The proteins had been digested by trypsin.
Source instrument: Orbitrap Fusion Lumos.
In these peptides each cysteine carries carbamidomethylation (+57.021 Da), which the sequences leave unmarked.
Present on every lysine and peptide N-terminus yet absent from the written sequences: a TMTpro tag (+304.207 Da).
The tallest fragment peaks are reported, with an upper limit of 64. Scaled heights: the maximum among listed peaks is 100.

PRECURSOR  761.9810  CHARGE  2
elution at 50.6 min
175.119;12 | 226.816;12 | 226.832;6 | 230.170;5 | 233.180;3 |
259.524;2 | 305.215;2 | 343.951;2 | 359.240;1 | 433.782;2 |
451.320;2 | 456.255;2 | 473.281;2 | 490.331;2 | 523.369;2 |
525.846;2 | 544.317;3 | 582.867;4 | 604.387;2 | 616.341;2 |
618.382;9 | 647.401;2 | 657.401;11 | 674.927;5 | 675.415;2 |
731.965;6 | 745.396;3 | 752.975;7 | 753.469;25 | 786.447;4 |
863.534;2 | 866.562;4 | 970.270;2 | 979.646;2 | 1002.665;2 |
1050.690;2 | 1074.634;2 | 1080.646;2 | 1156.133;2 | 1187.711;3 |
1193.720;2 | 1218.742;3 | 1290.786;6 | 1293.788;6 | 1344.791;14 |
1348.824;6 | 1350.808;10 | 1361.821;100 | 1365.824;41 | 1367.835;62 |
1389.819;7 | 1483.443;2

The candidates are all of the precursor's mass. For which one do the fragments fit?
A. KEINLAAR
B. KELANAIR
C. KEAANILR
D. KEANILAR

Option B, KELANAIR.

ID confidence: secure, 99%
What each peak is:
precursor-NH3++	753.469
y1	175.119
y6	657.401
b6++	618.382
precursor-H2O++	752.975
b7	1348.824
b7++	674.927
b5++	582.867
y7	786.447
b2	866.562
b6-NH3	1218.742
y5	544.317
b4++	525.846
y4	473.281
intact tag	305.215
y4-NH3	456.255
b4	1050.690
b3	979.646
y3	359.240